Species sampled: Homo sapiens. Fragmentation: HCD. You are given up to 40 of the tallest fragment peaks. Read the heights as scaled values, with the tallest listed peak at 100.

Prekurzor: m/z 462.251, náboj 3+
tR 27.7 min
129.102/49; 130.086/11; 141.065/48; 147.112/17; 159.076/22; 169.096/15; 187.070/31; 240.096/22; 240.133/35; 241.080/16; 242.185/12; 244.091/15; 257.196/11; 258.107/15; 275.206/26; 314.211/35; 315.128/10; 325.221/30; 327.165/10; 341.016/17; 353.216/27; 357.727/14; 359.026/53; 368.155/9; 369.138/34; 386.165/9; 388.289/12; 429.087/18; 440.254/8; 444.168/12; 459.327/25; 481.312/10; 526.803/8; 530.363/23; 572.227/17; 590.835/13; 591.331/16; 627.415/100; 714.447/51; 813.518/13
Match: ADQEQVSPAAIKK 0.99
Elemental formula: C59H101N17O21 | Share of listed intensity explained: 76% | Source protein: Pyrroline-5-carboxylate reductase 1, mitochondrial (PYCR1, P32322) | Protein positions: 272-284 | Precursor neutral mass: 1383.731 Da
Peak labels: 147.11 y_1+, 275.21 y_2+, 388.29 y_3+, 459.33 y_4+, 530.36 y_5+, 627.42 y_6+, 314.21 y_6++, 714.45 y_7+, 357.73 y_7++, 813.52 y_8+, 187.07 b_2+, 315.13 b_3+, 444.17 b_4+, 572.23 b_5+, 129.10 y_1-H2O+, 130.09 y_1-NH3+, 257.20 y_2-H2O+, 526.80 y_10-H2O++, 590.84 y_11-H2O++, 591.33 y_11-NH3++, 159.08 a_2+, 169.10 int PA, 240.10 int QE-H2O, 240.13 int PAA, 242.19 int IK, 244.09 int DQ, 258.11 int QE, 327.17 int SPAA, 353.22 int PAAI, 368.16 int QEQ-H2O, 386.17 int QEQ, 481.31 int PAAIK